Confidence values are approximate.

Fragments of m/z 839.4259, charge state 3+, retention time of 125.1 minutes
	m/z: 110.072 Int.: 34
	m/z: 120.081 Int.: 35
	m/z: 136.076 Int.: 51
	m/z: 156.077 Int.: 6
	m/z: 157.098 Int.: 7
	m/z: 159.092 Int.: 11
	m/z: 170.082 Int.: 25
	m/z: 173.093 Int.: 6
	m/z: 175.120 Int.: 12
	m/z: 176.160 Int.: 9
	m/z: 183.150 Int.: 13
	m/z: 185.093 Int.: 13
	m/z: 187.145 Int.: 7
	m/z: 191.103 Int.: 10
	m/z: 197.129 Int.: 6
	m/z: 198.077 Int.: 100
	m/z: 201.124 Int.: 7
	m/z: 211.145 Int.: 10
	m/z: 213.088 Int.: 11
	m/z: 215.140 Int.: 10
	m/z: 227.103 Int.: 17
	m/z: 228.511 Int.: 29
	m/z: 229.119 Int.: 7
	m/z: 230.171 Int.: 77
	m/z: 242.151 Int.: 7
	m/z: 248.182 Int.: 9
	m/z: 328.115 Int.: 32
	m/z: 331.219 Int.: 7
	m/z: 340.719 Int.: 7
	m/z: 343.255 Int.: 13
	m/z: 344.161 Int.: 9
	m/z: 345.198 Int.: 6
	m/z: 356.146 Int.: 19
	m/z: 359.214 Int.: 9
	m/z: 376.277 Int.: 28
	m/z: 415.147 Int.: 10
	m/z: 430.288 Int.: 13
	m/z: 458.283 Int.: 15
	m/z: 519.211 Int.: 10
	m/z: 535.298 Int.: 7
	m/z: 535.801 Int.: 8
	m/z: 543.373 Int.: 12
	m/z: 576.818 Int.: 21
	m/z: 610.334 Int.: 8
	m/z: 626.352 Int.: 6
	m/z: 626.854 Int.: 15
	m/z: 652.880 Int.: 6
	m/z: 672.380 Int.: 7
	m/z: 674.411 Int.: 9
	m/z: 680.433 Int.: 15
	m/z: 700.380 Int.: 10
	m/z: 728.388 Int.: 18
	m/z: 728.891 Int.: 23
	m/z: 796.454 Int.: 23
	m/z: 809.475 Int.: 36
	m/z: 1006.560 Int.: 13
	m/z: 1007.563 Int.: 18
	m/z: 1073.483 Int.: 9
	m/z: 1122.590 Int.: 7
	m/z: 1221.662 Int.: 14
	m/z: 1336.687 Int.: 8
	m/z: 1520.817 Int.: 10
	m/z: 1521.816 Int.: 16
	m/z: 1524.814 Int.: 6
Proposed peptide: [+229.1629]-LSLHEPYTVEGVSPDDLMLTA (90%)
Chemical formula: C109[13C]4H179N24[15N]O37S
Mass error: -6.4 ppm
Matched intensity: 39%
Backbone bonds with an ion: 8 of 20
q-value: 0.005
Assigned peaks: 230.171 (whole tag) | 136.076 (Y immonium) | 809.475 (b5) | 110.072 (H immonium) | 328.115 (int(PDD)) | 728.891 (b11++ isotope) | 576.818 (b8-H2O++) | 728.388 (b11++) | 680.433 (b4) | 343.255 (b1) | 430.288 (b2) | 543.373 (b3) | 191.103 (y2) | 415.147 (int(SPDD)) | 535.801 (b7++ isotope) | 535.298 (b7++) | 340.719 (b4++) | 626.352 (b9-H2O++) | 173.093 (y2-H2O)

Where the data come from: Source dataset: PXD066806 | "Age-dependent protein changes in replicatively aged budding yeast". The sample originates from Saccharomyces cerevisiae. Sample details: strain: BY4743 (diploid); material: isolated nuclei. Proteins were cut into peptides with trypsin. The spectra were recorded on Q Exactive.